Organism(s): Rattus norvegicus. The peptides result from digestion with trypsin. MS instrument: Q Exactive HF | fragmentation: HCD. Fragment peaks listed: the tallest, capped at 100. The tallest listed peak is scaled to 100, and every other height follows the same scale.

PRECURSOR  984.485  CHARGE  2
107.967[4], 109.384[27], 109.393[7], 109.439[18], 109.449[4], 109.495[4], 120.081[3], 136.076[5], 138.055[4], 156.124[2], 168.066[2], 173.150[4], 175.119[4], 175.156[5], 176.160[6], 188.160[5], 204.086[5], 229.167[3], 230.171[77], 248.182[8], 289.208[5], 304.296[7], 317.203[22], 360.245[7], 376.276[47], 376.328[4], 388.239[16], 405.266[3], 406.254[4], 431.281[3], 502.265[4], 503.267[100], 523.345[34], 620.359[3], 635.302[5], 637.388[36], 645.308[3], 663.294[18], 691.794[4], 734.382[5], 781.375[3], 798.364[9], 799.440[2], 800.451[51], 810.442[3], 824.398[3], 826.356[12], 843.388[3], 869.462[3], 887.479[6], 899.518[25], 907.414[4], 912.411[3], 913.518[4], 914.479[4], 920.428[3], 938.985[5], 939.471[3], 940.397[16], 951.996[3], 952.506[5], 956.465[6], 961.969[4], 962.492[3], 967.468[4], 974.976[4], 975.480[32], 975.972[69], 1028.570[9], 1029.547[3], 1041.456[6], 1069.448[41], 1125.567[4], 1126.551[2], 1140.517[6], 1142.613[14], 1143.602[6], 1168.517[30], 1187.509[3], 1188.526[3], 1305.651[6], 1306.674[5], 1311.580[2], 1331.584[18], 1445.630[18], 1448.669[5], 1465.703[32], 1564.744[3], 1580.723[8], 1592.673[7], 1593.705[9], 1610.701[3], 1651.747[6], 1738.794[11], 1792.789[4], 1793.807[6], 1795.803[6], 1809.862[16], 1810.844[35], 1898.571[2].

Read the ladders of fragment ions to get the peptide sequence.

The precursor has m/z 984.485 and charge 2+, which gives a neutral mass of 1966.955 Da.

For the y series, read from the C-terminus and start from water plus a proton (19.018):
y1 376.276: +357.258 = K(+229.16)
y2 523.345: +147.069 = F
y3 637.388: +114.043 = N
y4 800.451: +163.063 = Y
y5 899.518: +99.067 = V
y6 1028.570: +129.052 = E
y7 1142.613: +114.043 = N
y9 1465.703: +323.090 = a mass that would fit C(+57.02) + Y
y10 1580.723: +115.020 = D
y11 1651.747: +71.024 = A
The gap from the last y ion to the whole peptide (MH+) is 316.22, which corresponds to S with the terminal +229.16

b ladder, read from the N-terminal end, beginning with a proton (1.007):
b1 317.203: +316.196 = S with the terminal +229.16
b2 388.239: +71.036 = A
b3 503.267: +115.028 = D
b4 663.294: +160.027 = C(+57.02)
b5 826.356: +163.062 = Y
b6 940.397: +114.041 = N
b7 1069.448: +129.051 = E
b8 1168.517: +99.069 = V
b9 1331.584: +163.067 = Y
b10 1445.630: +114.046 = N
Going from the last b ion to the whole peptide (MH+ minus water): 504.32 = a mass that would fit F + K(+229.16)

The matched peptide reads [+229.1629]-SADC[+57.0215]YNEVYNFK[+229.1629] and has a calculated mass of 1966.950 Da.

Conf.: 0.99
Fragment ions: 120.081: imm. F, 136.076: imm. Y, 230.171: whole tag, 289.208: a1+, 317.203: b1+, 360.245: a2+, 376.276: y1+, 388.239: b2+, 503.267: b3+, 523.345: y2+, 620.359: y3-NH3+, 635.302: a4+, 637.388: y3+, 663.294: b4+, 798.364: a5+, 800.451: y4+, 826.356: b5+, 899.518: y5+, 912.411: a6+, 940.397: b6+, 975.480: parent-H2O++, 975.972: parent-NH3++, 1028.570: y6+, 1041.456: a7+, 1069.448: b7+, 1125.567: y7-NH3+, 1140.517: a8+, 1142.613: y7+, 1168.517: b8+, 1305.651: y8+, 1331.584: b9+, 1445.630: b10+, 1448.669: y9-NH3+, 1465.703: y9+, 1580.723: y10+, 1592.673: b11+, 1651.747: y11+